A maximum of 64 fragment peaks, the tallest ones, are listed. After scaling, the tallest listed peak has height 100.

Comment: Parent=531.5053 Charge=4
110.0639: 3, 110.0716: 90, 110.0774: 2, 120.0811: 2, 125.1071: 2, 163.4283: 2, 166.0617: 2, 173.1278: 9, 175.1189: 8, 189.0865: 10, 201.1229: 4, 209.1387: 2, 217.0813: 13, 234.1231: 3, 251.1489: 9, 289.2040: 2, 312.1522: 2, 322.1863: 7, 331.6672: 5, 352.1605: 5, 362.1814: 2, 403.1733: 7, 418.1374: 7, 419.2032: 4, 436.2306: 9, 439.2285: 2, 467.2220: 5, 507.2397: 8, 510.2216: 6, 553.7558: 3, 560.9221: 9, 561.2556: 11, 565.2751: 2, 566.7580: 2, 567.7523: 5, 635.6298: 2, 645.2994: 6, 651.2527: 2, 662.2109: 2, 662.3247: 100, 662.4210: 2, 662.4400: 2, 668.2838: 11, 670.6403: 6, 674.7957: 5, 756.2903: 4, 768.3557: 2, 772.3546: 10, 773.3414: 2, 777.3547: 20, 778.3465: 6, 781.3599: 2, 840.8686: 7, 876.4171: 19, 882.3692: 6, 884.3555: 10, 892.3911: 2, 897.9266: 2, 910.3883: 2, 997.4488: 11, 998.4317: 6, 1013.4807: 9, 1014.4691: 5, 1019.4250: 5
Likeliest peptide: LSELHC[+71.0371]DQLHVDPENFR
Confidence: very likely, 90%
Precursor neutral mass: 2121.992 Da
Peaks accounted for: 175.1189: y1, 322.1863: y2, 436.2306: y3, 565.2751: y4, 662.3247: y5, 331.6672: y5²⁺, 777.3547: y6, 876.4171: y7, 1013.4807: y8, 507.2397: y8²⁺, 772.3546: y12²⁺, 840.8686: y13²⁺, 560.9221: y13³⁺, 670.6403: y16³⁺, 201.1229: b2, 997.4488: b8, 419.2032: y3-NH3, 645.2994: y5-NH3, 312.1522: b3-H2O, 892.3911: b15-H2O²⁺, 173.1278: a2, 189.0865: int(SE-CO), 217.0813: int(SE), 251.1489: int(LH), 352.1605: int(HVD), 418.1374: int(C[+71.0371]DQ), 467.2220: int(SELH), 110.0716: imm. H, 120.0811: imm. F, 561.2556: y13³⁺ 13C

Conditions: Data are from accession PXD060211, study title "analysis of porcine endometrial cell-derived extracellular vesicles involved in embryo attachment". Taxon: Sus scrofa domesticus. Recorded for this sample: strain: primary endometrial cells; material: extracellular vesicles from cell culture medium; medium: DMEM without fetal bovine serum. The protease used was trypsin. Instrument = Q Exactive.